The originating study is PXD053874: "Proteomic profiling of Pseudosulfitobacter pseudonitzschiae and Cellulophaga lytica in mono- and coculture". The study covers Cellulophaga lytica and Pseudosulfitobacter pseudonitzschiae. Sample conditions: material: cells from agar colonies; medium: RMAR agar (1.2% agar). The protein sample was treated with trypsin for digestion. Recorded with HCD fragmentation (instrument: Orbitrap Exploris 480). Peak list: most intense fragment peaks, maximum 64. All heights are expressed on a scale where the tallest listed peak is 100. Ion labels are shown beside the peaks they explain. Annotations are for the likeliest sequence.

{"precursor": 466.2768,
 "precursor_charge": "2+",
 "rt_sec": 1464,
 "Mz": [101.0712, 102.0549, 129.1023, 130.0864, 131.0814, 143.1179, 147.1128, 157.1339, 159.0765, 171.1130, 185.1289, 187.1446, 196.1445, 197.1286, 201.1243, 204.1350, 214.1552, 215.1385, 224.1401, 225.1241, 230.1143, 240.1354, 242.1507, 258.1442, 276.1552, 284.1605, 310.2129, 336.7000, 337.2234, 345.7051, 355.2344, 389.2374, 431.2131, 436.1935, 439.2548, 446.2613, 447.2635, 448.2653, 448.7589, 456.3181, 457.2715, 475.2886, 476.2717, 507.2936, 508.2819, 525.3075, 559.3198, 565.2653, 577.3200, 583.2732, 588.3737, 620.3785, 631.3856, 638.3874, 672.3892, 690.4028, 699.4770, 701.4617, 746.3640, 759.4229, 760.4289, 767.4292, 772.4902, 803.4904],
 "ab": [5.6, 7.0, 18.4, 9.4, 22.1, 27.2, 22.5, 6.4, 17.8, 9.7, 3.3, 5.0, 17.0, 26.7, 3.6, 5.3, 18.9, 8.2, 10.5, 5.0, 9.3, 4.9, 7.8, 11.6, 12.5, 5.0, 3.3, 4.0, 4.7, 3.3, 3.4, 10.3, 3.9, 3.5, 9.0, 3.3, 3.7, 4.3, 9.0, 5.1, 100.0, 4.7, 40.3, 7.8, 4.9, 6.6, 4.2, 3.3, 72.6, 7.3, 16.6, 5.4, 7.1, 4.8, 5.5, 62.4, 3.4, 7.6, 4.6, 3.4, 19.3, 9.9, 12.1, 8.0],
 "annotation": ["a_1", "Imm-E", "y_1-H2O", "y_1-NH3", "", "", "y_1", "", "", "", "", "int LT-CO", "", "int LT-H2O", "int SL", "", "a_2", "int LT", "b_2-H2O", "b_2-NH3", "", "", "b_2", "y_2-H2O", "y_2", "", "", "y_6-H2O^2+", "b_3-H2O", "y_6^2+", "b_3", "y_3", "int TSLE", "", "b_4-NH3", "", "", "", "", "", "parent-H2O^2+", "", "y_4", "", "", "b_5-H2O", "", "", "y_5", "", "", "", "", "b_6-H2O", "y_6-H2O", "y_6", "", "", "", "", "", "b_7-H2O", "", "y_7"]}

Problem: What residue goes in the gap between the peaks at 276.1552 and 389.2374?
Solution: The gap comes to 113.0822. The residue that fits is leucine or isoleucine (L/I), residue mass 113.0841.

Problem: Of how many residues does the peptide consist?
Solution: It has 8 residues.

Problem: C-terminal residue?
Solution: Lysine, i.e. K.

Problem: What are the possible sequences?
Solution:
- QLLTSLEK: 0.99

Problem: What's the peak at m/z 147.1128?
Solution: The peak at m/z 147.1128 comes from y_1, that is, the last residue (K), charge 1+.